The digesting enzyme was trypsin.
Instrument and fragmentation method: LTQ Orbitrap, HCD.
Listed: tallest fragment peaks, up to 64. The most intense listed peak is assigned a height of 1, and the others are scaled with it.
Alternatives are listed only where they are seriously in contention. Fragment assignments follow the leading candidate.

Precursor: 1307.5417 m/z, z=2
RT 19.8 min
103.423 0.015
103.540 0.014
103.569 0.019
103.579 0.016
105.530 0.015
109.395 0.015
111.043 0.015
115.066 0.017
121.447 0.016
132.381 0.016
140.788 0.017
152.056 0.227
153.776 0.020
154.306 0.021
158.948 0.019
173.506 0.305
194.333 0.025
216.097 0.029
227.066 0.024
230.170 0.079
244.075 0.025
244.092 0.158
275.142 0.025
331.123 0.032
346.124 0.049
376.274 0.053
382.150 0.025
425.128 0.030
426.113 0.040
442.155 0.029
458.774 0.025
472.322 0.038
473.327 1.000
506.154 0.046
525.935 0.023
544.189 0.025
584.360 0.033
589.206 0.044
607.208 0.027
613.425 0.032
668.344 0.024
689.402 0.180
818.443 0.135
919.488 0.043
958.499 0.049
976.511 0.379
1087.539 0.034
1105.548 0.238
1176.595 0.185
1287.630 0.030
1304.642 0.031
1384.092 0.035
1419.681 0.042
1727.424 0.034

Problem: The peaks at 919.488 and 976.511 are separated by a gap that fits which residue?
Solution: The distance between the peaks is 57.023, which fits the residue mass of glycine (G), 57.021.

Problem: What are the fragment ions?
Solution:
- 473.327: y2
- 976.511: y7
- 1105.548: y8
- 1176.595: y9
- 689.402: y4
- 244.092: b2
- 818.443: y5
- 230.170: intact tag
- 376.274: y1
- 346.124: internal ESE
- 958.499: y7-H2O
- 506.154: internal SEEC[+57.0215]
- 589.206: b5
- 919.488: y6
- 1419.681: y11
- 1087.539: y8-H2O
- 584.360: y3-H2O
- 331.123: b3
- 1304.642: y10
- 1287.630: y10-NH3
- 442.155: b4-H2O
- 216.097: a2
- 227.066: b2-NH3

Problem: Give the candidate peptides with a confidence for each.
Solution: NESEEC[+57.0215]TEDTDQAEGTESEPK[+229.1629]
Assignment confidence: 99%

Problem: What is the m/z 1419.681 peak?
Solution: m/z 1419.681: y11, the last 11 residues (DQAEGTESEPK), charge 1+.

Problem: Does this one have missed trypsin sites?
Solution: Missed cleavages: none.